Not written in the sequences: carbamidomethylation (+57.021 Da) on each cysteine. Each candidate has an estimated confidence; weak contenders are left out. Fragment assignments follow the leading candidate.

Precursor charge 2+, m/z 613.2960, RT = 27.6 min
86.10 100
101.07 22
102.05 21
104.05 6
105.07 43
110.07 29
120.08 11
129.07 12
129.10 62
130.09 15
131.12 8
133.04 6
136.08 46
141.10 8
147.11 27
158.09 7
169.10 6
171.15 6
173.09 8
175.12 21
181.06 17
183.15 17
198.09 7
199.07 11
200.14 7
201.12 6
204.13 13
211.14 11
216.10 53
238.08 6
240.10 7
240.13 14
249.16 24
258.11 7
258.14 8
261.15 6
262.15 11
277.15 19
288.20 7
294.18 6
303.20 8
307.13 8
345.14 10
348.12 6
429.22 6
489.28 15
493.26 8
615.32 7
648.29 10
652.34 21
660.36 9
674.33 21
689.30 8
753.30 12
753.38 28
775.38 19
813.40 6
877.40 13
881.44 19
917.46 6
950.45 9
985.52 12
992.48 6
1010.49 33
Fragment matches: 175.12 y1 +R; 262.15 y2 +S; 489.28 y4 +NL; 652.34 y5 +Y; 753.38 y6 +T; 881.44 y7 +Q; 1010.49 y8 +E; 216.10 b2 +SQ; 345.14 b3 +E; 158.09 y1-NH3; 992.48 y8-H2O; 198.09 b2-H2O; 199.07 b2-NH3; 86.10 immonium L/I; 101.07 immonium Q; 102.05 immonium E; 136.08 immonium Y
Candidates, best first:
1. SQEQTYNLSR (high, 99%)
Molecular formula: C50H80N16O20
Monoisotopic mass: 1224.5735 Da
Precursor mass error: +3.2 ppm
Share of listed intensity explained: 42%
Bonds covered: 7 of 9
Source protein: Syntaxin binding protein 3 (STXBP3, A0A671TQL4)
Location: 475-484
Species: Sparus aurata
Residues whose order the peaks leave open: S1-Q2, N7-L8

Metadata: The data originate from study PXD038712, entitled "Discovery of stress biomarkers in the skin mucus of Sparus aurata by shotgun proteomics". Organism: Sparus aurata. Conditions of this sample: material: skin mucus; treatment: hypoxia. The protease here was trypsin. Spectra were acquired on Q Exactive.